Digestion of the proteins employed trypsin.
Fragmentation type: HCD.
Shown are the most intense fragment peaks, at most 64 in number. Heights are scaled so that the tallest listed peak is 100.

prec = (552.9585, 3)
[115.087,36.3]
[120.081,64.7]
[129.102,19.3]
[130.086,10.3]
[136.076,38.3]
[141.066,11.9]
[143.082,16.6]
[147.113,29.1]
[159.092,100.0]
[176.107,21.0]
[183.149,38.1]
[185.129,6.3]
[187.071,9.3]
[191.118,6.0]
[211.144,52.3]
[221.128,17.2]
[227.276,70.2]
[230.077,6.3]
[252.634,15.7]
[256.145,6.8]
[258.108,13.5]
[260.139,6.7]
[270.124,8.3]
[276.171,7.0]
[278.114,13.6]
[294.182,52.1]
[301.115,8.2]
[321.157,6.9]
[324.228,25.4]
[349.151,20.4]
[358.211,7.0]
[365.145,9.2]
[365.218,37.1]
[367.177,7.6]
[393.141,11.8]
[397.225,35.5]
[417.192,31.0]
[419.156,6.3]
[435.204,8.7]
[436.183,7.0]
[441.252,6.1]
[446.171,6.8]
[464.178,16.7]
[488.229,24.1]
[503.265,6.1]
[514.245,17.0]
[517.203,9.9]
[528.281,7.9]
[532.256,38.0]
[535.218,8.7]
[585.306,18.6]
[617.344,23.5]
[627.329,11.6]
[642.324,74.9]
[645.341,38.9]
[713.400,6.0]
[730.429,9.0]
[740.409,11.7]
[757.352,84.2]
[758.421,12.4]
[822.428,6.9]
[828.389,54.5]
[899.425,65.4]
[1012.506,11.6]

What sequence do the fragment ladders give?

The uncharged mass of the precursor at m/z 552.9585 (3+) is 1655.854 Da.

y ladder, starting at 19.018 for water plus a proton, read from the C-terminus:
y1 147.113: +128.095 = K
y2 294.182: +147.069 = F
y3 365.218: +71.036 = A
y4 528.281: +163.063 = Y
y5 585.306: +57.025 = G
y6 642.324: +57.018 = G
y7 757.352: +115.028 = D
y8 828.389: +71.037 = A
y9 899.425: +71.036 = A
y10 1012.506: +113.081 = L/I
Remainder from the last y ion to MH+: 644.35 = a stretch of undetermined residues

Here is the b series, read from the N-terminus and starting from a proton (1.007):
b(n) 435.204: +434.197 = a stretch of undetermined residues
b(n) 532.256: +97.052 = P
b(n) 645.341: +113.085 = L/I
b(n) 758.421: +113.080 = L/I

Together the steps give <gap 434.197>PLLAADGGYAFK, with each open stretch written as its mass. Each L may be isoleucine.

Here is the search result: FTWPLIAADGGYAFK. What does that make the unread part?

FTW weighs 434.195, for the gap of 434.197.
Total: 1655.835 Da calculated, 1655.854 Da from the precursor.

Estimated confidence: 90%
Identified fragments: 147.11 y1 +K, 294.18 y2 +F, 365.22 y3 +A, 528.28 y4 +Y, 585.31 y5 +G, 642.32 y6 +G, 757.35 y7 +D, 828.39 y8 +A, 899.43 y9 +A, 1012.51 y10 +I, 435.20 b3 +FTW, 532.26 b4 +P, 645.34 b5 +L, 758.42 b6 +I, 129.10 y1-H2O, 130.09 y1-NH3, 276.17 y2-H2O, 417.19 b3-H2O, 514.25 b4-H2O, 627.33 b5-H2O, 740.41 b6-H2O, 221.13 a2, 617.34 a5, 730.43 a6, 115.09 internal-AA-CO, 143.08 internal-AA, 183.15 internal-PL-CO, 185.13 internal-IA, 187.07 internal-AD, 211.14 internal-PL, 230.08 internal-DGG, 258.11 internal-AAD, 278.11 internal-GGY, 301.12 internal-ADGG, 324.23 internal-PLI, 349.15 internal-GGYA, 393.14 internal-DGGY, 397.23 internal-WPL, 120.08 imm. F, 136.08 imm. Y, 159.09 imm. W